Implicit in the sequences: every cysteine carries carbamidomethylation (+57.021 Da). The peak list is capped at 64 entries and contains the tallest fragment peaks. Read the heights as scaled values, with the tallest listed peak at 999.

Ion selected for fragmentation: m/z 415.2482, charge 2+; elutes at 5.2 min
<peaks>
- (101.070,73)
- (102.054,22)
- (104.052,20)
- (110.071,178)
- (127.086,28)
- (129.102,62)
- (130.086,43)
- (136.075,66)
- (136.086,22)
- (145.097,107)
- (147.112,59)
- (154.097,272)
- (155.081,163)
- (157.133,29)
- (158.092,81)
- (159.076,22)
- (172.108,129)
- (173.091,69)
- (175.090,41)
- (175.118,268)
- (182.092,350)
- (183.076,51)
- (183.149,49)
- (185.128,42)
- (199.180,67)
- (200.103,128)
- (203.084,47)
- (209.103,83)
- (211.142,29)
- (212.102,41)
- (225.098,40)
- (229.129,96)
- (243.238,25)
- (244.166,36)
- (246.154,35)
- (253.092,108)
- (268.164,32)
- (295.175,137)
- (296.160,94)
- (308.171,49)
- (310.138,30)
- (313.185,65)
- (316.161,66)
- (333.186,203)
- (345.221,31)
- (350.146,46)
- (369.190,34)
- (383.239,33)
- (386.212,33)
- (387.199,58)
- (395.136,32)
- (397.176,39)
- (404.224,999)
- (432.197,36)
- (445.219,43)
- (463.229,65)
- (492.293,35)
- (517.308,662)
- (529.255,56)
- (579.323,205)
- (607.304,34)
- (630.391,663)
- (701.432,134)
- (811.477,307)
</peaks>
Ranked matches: {"QALIASAR": "99%"}
Mods: none; Elemental formula: C35H64N12O11; Precursor mass error: +0.1 ppm; Matched intensity: 61%; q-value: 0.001; Neutral mass: 828.482 Da
Ions assigned:
175.118 → y1 +R
246.154 → y2 +A
333.186 → y3 +S
404.224 → y4 +A
517.308 → y5 +I
630.391 → y6 +L
701.432 → y7 +A
200.103 → b2 +QA
313.185 → b3 +L
158.092 → y1-NH3
229.129 → y2-NH3
316.161 → y3-NH3
386.212 → y4-H2O
387.199 → y4-NH3
182.092 → b2-H2O
183.076 → b2-NH3
295.175 → b3-H2O
296.160 → b3-NH3
101.070 → a1
172.108 → a2
157.133 → internal AL-CO
159.076 → internal AS
185.128 → internal AL

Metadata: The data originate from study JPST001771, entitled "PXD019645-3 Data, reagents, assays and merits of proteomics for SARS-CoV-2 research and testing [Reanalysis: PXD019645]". Sample conditions: material: cells. Enzymatic digestion was performed using trypsin. Note that the instrument was Orbitrap Fusion Lumos.